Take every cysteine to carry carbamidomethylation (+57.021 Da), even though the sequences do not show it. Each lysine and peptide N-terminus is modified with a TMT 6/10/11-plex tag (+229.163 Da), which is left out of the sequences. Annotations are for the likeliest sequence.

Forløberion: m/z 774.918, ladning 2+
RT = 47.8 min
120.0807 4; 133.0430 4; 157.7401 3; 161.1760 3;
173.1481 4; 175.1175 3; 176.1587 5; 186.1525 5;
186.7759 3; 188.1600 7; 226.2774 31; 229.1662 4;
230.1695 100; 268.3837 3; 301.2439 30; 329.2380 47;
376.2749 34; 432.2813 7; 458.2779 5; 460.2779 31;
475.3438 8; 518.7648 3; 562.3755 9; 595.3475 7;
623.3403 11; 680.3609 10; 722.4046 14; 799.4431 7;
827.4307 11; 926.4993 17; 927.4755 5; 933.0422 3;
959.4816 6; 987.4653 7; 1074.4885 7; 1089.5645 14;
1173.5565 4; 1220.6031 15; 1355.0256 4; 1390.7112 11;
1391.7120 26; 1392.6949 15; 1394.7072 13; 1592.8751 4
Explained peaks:
y1 +K: 376.2749
y2 +V: 475.3438
y3 +S: 562.3755
y4 +C: 722.4046
y6 +GF: 926.4993
y7 +Y: 1089.5645
y8 +M: 1220.6031
b1 +V: 329.2380
b2 +M: 460.2779
b3 +Y: 623.3403
b4 +G: 680.3609
b5 +F: 827.4307
b6 +C: 987.4653
b7 +S: 1074.4885
b8 +V: 1173.5565
a1: 301.2439
a2: 432.2813
a3: 595.3475
immonium F: 120.0807
immonium C(cam): 133.0430
whole tag: 230.1695
Best candidate: VMYGFCSVK
Est. probability: 0.99
Alternatives: n/a
PTMs: only the fixed ones; Monoisotopic mass: 1547.8246 Da; Share of listed intensity explained: 69%; Residues the ladder does not order: none

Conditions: The sample comes from Homo sapiens. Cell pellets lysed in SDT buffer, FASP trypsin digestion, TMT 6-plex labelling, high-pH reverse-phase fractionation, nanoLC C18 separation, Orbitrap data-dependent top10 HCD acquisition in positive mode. Experimental condition: strain: SaOS-2; material: osteosarcoma cells; tmt mix: MST4 overexpression and empty vector control, three replicates each. The digest was prepared with trypsin. MS2 spectra: HCD, acquired on Orbitrap Fusion.